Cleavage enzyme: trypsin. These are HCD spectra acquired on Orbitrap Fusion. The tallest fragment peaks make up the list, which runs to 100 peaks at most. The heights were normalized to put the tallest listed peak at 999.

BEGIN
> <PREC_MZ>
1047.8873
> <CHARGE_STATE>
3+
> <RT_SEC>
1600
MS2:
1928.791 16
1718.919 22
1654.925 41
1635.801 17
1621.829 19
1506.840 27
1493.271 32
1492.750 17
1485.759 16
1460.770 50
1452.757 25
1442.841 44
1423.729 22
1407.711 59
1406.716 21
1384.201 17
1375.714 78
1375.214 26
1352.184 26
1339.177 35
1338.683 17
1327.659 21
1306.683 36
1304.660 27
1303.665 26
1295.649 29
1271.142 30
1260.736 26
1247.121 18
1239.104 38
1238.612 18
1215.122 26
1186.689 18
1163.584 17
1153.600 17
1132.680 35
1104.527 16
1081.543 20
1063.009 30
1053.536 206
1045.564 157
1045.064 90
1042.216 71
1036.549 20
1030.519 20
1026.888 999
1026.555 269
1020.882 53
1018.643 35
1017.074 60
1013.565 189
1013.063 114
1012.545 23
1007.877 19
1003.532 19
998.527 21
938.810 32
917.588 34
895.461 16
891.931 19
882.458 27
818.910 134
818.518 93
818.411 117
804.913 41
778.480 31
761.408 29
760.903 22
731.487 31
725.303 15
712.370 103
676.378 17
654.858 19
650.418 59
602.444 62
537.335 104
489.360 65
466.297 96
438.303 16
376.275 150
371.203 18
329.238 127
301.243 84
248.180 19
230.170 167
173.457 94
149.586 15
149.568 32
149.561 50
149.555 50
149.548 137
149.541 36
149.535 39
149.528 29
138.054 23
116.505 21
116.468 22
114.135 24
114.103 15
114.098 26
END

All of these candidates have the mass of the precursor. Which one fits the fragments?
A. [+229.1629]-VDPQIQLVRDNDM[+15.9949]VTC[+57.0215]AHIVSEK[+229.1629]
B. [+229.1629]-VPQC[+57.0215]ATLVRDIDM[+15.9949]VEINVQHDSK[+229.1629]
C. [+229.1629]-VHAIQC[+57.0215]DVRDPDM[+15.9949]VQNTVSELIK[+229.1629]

Option C.

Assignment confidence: 99%
Peak annotations: 376.275 y1 | 489.360 y2 | 602.444 y3 | 731.487 y4 | 818.518 y5 | 917.588 y6 | 1018.643 y7 | 1132.680 y8 | 1260.736 y9 | 1506.840 y11 | 1718.919 y13 | 1045.064 y16^2 | 1338.683 y21^2 | 329.238 b1 | 466.297 b2 | 537.335 b3 | 650.418 b4 | 778.480 b5 | 1053.536 b7 | 654.858 b9^2 | 1423.729 b10 | 712.370 b10^2 | 760.903 b11^2 | 1635.801 b12 | 818.411 b12^2 | 891.931 b13^2 | 1442.841 y11-CH4SO | 1654.925 y13-CH4SO | 1013.063 y16-CH4SO^2 | 1036.549 y16-NH3^2 | 1306.683 y21-CH4SO^2 | 1406.716 b10-NH3 | 1104.527 b17-NH3^2 | 301.243 a1 | 438.303 a2 | 1026.555 parent-CH4SO^3 | 1042.216 parent-NH3^3 | 371.203 internal DVR | 230.170 whole tag | 761.408 b11^2+i | 818.910 b12^2+i | 1013.565 y16-CH4SO^2+i | 1045.564 y16^2+i | 1339.177 y21^2+i